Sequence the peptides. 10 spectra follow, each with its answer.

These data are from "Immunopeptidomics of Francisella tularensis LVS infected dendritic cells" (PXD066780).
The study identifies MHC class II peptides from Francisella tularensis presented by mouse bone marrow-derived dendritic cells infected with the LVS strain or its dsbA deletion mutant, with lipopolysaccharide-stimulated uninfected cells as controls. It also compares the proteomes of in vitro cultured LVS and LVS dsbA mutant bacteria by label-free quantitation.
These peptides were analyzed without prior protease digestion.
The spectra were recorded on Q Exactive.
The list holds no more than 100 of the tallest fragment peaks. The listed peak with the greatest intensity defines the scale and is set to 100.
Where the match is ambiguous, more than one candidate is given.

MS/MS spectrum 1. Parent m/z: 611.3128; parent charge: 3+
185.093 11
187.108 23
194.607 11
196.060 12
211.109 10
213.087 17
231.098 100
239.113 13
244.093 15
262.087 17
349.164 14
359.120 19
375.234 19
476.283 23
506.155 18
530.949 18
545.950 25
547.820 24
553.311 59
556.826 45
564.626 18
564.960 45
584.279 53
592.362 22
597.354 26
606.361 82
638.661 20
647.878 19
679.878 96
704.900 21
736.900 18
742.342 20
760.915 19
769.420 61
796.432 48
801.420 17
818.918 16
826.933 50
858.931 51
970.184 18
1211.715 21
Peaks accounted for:
m/z 231.098: y2+ +DP
m/z 556.826: b10++
m/z 1211.715: b11+ +V
m/z 606.361: b11++
m/z 679.878: b12++ +M[Oxidation]
m/z 736.900: b13++ +N
m/z 801.420: b14++ +E
m/z 858.931: b15++ +D
m/z 213.087: y2-H2O+
m/z 547.820: b10-H2O++
m/z 597.354: b11-H2O++
m/z 187.108: SV internal
m/z 244.093: NE internal
m/z 262.087: M[Oxidation]N internal
m/z 359.120: NED internal
m/z 506.155: M[Oxidation]NED internal
Proposed sequence: KKTLRTPEASVM[Oxidation]NEDP
Certainty: 0.90
PTMs: oxidation on M12
Residues the ladder does not order: K1-S10

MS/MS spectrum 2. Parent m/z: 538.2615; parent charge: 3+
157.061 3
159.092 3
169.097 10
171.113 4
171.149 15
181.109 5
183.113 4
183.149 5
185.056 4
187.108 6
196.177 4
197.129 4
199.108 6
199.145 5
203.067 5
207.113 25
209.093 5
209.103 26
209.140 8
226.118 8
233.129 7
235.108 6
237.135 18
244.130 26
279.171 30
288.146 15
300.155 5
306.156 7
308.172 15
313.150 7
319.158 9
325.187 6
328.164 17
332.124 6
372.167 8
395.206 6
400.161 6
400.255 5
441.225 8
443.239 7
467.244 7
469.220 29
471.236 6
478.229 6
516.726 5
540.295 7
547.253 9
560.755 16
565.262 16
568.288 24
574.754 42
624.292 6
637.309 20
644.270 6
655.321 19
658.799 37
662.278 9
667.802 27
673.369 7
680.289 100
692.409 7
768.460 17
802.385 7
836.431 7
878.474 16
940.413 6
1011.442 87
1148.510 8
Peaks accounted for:
m/z 279.171: y2+ +FL
m/z 673.369: y6+
m/z 836.431: y7+ +Y
m/z 467.244: y8++ +P
m/z 244.130: b2+ +KD
m/z 478.229: b4+ +SF
m/z 565.262: b5+ +S
m/z 680.289: b6+ +D
m/z 940.413: b8+ +PY
m/z 1011.442: b9+ +A
m/z 1148.510: b10+ +H
m/z 574.754: b10++
m/z 624.292: b11++ +V
m/z 667.802: b12++ +S
m/z 226.118: b2-H2O+
m/z 313.150: b3-H2O+
m/z 547.253: b5-H2O+
m/z 662.278: b6-H2O+
m/z 658.799: b12-H2O++
m/z 169.097: VS-H2O internal
m/z 181.109: AH-CO internal
m/z 185.056: DS-H2O internal
m/z 187.108: VS internal
m/z 203.067: DS internal
m/z 207.113: SF-CO internal
m/z 209.103: AH internal
m/z 209.140: HV-CO internal
m/z 235.108: SF internal
m/z 237.135: HV internal
m/z 308.172: AHV internal
m/z 372.167: YAH internal
m/z 395.206: AHVS internal
m/z 469.220: PYAH internal
m/z 471.236: YAHV internal
m/z 568.288: PYAHV internal
m/z 655.321: PYAHVS internal
Proposed sequence: KDSFSDPYAHVSFL
Certainty: 0.99
PTMs: none
Residues the ladder does not order: K1-D2, S3-F4, F13-L14

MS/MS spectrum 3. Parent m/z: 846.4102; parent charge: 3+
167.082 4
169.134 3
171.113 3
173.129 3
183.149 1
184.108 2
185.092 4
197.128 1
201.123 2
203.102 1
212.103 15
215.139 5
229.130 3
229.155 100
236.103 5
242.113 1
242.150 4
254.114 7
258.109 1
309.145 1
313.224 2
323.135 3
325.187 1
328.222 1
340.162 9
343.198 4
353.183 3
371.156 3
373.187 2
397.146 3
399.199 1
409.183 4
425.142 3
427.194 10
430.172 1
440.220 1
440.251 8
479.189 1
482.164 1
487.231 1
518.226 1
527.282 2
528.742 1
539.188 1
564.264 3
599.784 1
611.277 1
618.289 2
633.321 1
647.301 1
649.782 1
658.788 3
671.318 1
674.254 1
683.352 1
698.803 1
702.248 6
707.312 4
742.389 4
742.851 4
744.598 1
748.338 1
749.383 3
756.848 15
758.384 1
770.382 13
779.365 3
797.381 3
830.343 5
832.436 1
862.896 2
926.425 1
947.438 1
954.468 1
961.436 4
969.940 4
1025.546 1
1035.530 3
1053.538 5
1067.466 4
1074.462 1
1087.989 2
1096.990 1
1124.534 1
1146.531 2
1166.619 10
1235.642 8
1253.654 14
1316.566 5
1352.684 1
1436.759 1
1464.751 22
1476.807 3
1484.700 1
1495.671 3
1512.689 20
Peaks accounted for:
m/z 229.155: y2+ +PL
m/z 328.222: y3+ +V
m/z 425.142: b4+
m/z 482.164: b5+ +G
m/z 539.188: b6+ +G
m/z 702.248: b7+ +Y
m/z 830.343: b8+ +K
m/z 1074.462: b10+ +PF
m/z 1316.566: b12+ +QN
m/z 658.788: b12++
m/z 707.312: b13++ +P
m/z 1512.689: b14+ +V
m/z 756.848: b14++
m/z 926.425: b17++ +PNQ
m/z 969.940: b18++ +S
m/z 649.782: b12-H2O++
m/z 698.803: b13-NH3++
m/z 1495.671: b14-NH3+
m/z 748.338: b14-NH3++
m/z 961.436: b18-NH3++
m/z 1096.990: b21-NH3++
m/z 1146.531: b22-NH3++
m/z 397.146: a4+
m/z 674.254: a7+
m/z 1484.700: a14+
m/z 167.082: SP-H2O internal
m/z 169.134: PV-CO internal
m/z 184.108: NP-CO internal
m/z 185.092: SP internal
m/z 197.128: PV internal
m/z 212.103: NP internal
m/z 340.162: QNP internal
m/z 373.187: PFQ internal
m/z 427.194: PNQS internal
m/z 487.231: PFQN internal
m/z 611.277: PNQSPS internal
m/z 683.352: PFQNPV internal
Proposed sequence: DDGHGGYKPFQNPVPNQSPSSVPL
Certainty: 0.99
PTMs: none
Residues the ladder does not order: D1-H4, P9-F10, Q11-N12, P15-Q17, P19-S21, P23-L24

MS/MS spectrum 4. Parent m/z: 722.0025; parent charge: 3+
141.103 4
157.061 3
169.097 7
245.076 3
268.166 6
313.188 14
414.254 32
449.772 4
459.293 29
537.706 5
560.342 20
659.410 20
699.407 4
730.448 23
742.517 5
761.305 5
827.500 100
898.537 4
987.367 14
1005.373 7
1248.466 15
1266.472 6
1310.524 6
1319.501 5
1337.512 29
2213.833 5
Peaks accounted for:
m/z 459.293: y4+
m/z 560.342: y5+ +T
m/z 659.410: y6+ +V
m/z 730.448: y7+ +A
m/z 827.500: y8+ +P
m/z 414.254: y8++
m/z 898.537: y9+ +A
m/z 449.772: y9++
m/z 245.076: b2+ +ED
m/z 1005.373: b9+
m/z 1266.472: b12+ +SSS
m/z 1337.512: b13+ +A
m/z 987.367: b9-H2O+
m/z 537.706: b10-H2O++
m/z 1248.466: b12-H2O+
m/z 1319.501: b13-H2O+
m/z 141.103: AP-CO internal
m/z 169.097: AP internal
m/z 268.166: PAV internal
m/z 313.188: PSK internal
Proposed sequence: EDDSGRETDSSSAPAVTPSKK
Certainty: 0.90
PTMs: none
Residues the ladder does not order: E1-D2, D3-D9, P18-K21

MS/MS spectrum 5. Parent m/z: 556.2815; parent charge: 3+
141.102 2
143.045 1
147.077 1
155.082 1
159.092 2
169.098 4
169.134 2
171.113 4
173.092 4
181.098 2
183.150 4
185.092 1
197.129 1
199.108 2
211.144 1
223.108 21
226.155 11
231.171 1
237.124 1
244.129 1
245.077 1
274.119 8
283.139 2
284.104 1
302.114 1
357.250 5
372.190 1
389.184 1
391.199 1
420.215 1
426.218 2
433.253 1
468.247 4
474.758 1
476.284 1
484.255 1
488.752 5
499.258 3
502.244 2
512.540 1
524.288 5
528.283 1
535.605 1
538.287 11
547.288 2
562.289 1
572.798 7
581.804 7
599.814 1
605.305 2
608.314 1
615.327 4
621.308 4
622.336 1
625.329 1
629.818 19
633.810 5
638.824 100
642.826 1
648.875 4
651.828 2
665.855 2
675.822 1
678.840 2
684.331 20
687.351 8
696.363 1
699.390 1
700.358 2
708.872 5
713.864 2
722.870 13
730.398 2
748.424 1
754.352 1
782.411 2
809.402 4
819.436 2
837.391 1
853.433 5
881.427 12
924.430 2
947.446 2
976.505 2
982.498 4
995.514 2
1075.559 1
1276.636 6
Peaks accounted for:
m/z 223.108: y2+ +FG
m/z 391.199: y4+ +PA
m/z 468.247: b4+
m/z 605.305: b5+ +H
m/z 976.505: b9+
m/z 488.752: b9++
m/z 1075.559: b10+ +V
m/z 538.287: b10++
m/z 581.804: b11++ +S
m/z 1276.636: b12+ +N
m/z 638.824: b12++
m/z 687.351: b13++ +P
m/z 722.870: b14++ +A
m/z 572.798: b11-H2O++
m/z 629.818: b12-H2O++
m/z 678.840: b13-NH3++
m/z 713.864: b14-H2O++
m/z 197.129: a2+
m/z 141.102: PA-CO internal
m/z 169.098: PA internal
m/z 171.113: AV internal
m/z 244.129: KD internal
m/z 283.139: NPA internal
m/z 372.190: AVSN internal
Proposed sequence: [Gln->pyro-Glu]-QLKDHSRGAVSNPAFG
Certainty: 0.99
PTMs: cyclisation to pyroglutamate on the N-terminus
Residues the ladder does not order: Q1-D4, S6-A9, F15-G16

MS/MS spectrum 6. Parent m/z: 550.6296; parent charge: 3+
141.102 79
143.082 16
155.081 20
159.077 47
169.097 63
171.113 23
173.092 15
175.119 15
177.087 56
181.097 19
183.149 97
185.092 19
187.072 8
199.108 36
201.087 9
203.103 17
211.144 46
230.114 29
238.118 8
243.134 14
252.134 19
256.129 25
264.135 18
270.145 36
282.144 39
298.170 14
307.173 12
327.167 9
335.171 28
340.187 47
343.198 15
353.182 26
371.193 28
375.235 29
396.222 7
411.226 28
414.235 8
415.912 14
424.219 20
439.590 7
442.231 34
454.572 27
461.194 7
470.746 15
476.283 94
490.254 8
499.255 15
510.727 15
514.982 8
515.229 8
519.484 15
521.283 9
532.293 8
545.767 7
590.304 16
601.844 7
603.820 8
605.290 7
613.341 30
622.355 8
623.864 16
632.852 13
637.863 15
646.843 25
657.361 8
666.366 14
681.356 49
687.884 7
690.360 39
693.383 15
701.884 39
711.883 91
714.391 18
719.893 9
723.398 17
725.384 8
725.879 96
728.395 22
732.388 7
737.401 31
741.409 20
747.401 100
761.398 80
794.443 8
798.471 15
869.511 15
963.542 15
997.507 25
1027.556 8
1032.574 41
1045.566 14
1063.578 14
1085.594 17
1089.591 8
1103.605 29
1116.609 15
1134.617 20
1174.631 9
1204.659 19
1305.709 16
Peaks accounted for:
m/z 177.087: y2+ +AS
m/z 490.254: y5+ +IEA
m/z 169.097: b2+ +AP
m/z 270.145: b3+ +T
m/z 371.193: b4+ +T
m/z 442.231: b5+ +A
m/z 605.290: b6+ +Y
m/z 1063.578: b10+
m/z 532.293: b10++
m/z 701.884: b13++ +PIE
m/z 737.401: b14++ +A
m/z 159.077: y2-H2O+
m/z 230.114: y3-H2O+
m/z 732.388: y14-H2O++
m/z 252.134: b3-H2O+
m/z 353.182: b4-H2O+
m/z 424.219: b5-H2O+
m/z 1045.566: b10-H2O+
m/z 728.395: b14-H2O++
m/z 141.102: a2+
m/z 343.198: a4+
m/z 414.235: a5+
m/z 340.187: PIE internal
m/z 411.226: PIEA internal
Proposed sequence: APTTAYKKTTPIEAAS
Certainty: 0.99
PTMs: none
Residues the ladder does not order: A1-P2, K7-T10, I12-E13, A15-S16

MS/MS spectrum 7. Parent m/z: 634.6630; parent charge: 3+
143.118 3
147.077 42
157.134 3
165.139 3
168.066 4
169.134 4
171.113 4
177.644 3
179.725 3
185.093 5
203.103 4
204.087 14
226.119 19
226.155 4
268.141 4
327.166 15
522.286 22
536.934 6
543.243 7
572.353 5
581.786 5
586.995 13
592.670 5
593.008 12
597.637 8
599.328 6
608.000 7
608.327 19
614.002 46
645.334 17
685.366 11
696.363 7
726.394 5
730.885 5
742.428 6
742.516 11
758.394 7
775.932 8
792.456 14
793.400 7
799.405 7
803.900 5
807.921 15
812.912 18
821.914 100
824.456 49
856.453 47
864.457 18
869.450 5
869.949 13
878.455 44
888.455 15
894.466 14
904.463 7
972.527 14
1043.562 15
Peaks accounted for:
m/z 147.077: y2+ +AG
m/z 268.141: b2+ +[Gln->pyro-Glu]-QR
m/z 972.527: b8+
m/z 1043.562: b9+ +A
m/z 522.286: b9++
m/z 685.366: b12++ +PQT
m/z 793.400: b14++ +TD
m/z 821.914: b15++ +G
m/z 878.455: b16++ +L
m/z 812.912: b15-H2O++
m/z 869.450: b16-H2O++
m/z 869.949: b16-NH3++
m/z 327.166: PQT internal
m/z 543.243: PQTTD internal
Proposed sequence: [Gln->pyro-Glu]-QRKGVKYEAPQTTDGLAG
Certainty: 0.90
PTMs: cyclisation to pyroglutamate on the N-terminus
Residues the ladder does not order: Q1-R2, K3-E8, P10-T12, T13-D14, A17-G18

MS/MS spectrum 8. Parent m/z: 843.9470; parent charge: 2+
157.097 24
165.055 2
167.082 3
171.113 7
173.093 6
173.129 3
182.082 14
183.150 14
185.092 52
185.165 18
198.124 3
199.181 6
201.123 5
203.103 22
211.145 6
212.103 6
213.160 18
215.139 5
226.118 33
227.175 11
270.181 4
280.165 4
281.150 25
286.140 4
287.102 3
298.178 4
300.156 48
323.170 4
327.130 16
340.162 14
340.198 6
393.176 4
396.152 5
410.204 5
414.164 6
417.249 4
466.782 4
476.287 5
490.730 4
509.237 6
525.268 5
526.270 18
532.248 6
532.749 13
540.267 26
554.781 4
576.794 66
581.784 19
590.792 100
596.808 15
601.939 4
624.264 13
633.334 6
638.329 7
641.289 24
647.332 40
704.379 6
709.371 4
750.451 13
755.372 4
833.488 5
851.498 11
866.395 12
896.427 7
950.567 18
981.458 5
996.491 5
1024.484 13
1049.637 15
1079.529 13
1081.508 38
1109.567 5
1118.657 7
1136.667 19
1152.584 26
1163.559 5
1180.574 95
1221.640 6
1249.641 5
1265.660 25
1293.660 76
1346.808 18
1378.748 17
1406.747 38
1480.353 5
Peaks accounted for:
m/z 182.082: y1+ +Y
m/z 281.150: y2+ +V
m/z 286.140: b3+ +TPS
m/z 896.427: b8+
m/z 1024.484: b9+ +Q
m/z 1081.508: b10+ +G
m/z 1180.574: b11+ +V
m/z 590.792: b11++
m/z 1293.660: b12+ +I
m/z 647.332: b12++
m/z 1406.747: b13+ +L
m/z 532.248: b10-H2O++
m/z 532.749: b10-NH3++
m/z 1163.559: b11-NH3+
m/z 581.784: b11-H2O++
m/z 638.329: b12-H2O++
m/z 171.113: a2+
m/z 996.491: a9+
m/z 1152.584: a11+
m/z 1265.660: a12+
m/z 1378.748: a13+
m/z 270.181: GVI internal
m/z 414.164: SYY internal
Proposed sequence: TPSYYRGAQGVILVY
Certainty: 0.99
PTMs: none
Residues the ladder does not order: T1-S3, Y4-A8

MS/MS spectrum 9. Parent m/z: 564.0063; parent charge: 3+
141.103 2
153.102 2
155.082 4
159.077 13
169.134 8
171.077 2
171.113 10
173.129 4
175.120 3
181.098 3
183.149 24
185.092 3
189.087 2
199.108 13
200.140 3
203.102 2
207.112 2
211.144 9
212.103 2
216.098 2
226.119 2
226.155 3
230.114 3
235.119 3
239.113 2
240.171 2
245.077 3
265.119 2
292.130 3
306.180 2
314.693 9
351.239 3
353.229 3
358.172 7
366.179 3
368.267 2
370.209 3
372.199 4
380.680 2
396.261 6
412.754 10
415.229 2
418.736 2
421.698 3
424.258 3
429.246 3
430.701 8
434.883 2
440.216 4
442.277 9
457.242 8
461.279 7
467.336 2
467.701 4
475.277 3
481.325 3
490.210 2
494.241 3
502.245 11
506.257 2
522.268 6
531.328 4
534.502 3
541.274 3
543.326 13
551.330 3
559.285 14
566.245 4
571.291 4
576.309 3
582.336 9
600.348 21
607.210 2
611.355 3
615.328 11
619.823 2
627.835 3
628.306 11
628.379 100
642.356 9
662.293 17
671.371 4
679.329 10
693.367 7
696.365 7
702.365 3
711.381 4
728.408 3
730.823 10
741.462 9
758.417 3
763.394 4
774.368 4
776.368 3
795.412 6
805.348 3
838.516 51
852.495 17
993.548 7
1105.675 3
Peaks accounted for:
m/z 531.328: y4+
m/z 628.379: y5+ +P
m/z 314.693: y5++
m/z 741.462: y6+ +L
m/z 838.516: y7+ +P
m/z 1105.675: y10+ +GPI
m/z 159.077: b2+ +TG
m/z 230.114: b3+ +A
m/z 358.172: b4+ +Q
m/z 457.242: b5+ +V
m/z 642.356: b7+ +KG
m/z 370.209: b8++ +P
m/z 852.495: b9+ +I
m/z 475.277: b10++ +P
m/z 415.229: y3-NH3+
m/z 611.355: y5-NH3+
m/z 306.180: y5-NH3++
m/z 212.103: b3-H2O+
m/z 440.216: b5-NH3+
m/z 429.246: a5+
m/z 353.229: PVR internal
m/z 396.261: KGPI internal
m/z 481.325: PVRK internal
Proposed sequence: TGAQVKGPIPLPVRKE
Certainty: 0.99
PTMs: none
Residues the ladder does not order: T1-G2, V13-E16

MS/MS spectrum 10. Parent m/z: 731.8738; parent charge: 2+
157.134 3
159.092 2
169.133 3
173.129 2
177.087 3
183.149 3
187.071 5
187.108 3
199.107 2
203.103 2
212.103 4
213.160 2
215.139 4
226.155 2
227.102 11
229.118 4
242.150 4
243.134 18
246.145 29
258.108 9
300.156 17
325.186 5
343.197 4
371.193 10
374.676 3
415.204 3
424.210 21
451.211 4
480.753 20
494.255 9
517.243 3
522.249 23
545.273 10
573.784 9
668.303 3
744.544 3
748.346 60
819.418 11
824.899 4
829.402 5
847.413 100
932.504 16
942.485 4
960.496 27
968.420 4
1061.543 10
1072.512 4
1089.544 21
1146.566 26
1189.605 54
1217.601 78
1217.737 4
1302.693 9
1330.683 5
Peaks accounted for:
m/z 246.145: y2+ +IN
m/z 451.211: b3+ +RYM
m/z 522.249: b4+ +A
m/z 748.346: b6+ +PE
m/z 374.676: b6++
m/z 847.413: b7+ +V
m/z 424.210: b7++
m/z 960.496: b8+ +L
m/z 480.753: b8++
m/z 1089.544: b9+ +E
m/z 545.273: b9++
m/z 1146.566: b10+ +G
m/z 573.784: b10++
m/z 1217.601: b11+ +A
m/z 1330.683: b12+ +I
m/z 229.118: y2-NH3+
m/z 300.156: y3-NH3+
m/z 829.402: b7-H2O+
m/z 415.204: b7-H2O++
m/z 942.485: b8-H2O+
m/z 1072.512: b9-NH3+
m/z 494.255: a4+
m/z 819.418: a7+
m/z 932.504: a8+
m/z 1061.543: a9+
m/z 1189.605: a11+
m/z 1302.693: a12+
m/z 187.071: EG internal
m/z 199.107: PE-CO internal
m/z 213.160: VL internal
m/z 215.139: LE-CO internal
m/z 227.102: PE internal
m/z 242.150: GAI internal
m/z 243.134: LE internal
m/z 258.108: EGA internal
m/z 371.193: LEGA internal
Proposed sequence: RYMAPEVLEGAIN
Certainty: 0.99
PTMs: none
Residues the ladder does not order: R1-M3, P5-E6